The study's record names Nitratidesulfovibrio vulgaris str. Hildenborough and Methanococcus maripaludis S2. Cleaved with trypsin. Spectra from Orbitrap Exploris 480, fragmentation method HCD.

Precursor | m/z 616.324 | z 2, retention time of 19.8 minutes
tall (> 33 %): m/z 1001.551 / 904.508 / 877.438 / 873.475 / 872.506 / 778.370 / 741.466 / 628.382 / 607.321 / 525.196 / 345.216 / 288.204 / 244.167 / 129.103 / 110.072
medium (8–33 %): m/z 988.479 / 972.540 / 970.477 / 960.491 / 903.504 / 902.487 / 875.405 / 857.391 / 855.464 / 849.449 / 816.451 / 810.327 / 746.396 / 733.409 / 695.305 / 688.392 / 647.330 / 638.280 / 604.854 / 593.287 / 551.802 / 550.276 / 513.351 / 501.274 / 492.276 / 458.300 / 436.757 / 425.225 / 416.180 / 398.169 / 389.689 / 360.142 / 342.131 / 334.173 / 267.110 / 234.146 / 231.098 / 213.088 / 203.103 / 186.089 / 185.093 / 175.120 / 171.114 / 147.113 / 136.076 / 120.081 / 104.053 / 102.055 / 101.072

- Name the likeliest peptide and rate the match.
  ETEMIDRLPK - very strong

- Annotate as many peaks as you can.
  147.113: y1, 244.167: y2, 513.351: y4, 628.382: y5, 741.466: y6, 872.506: y7, 436.757: y7++, 1001.551: y8, 501.274: y8++, 551.802: y9++, 231.098: b2, 360.142: b3, 875.405: b7, 988.479: b8, 129.103: y1-H2O, 492.276: y8-H2O++, 213.088: b2-H2O, 342.131: b3-H2O, 857.391: b7-H2O, 970.477: b8-H2O, 102.055: a1, 203.103: a2, 960.491: a8, 607.321: parent-H2O++, 104.053: imm M
Probably mixed in: MPHVQGQVVGGATEIPTK (3+, m/z 617.00): 345.216: y3, 458.300: y4, 593.287: b5, 688.392: y6, 778.370: b7, 816.451: y8, 873.475: y9, 877.438: b8, 972.540: y10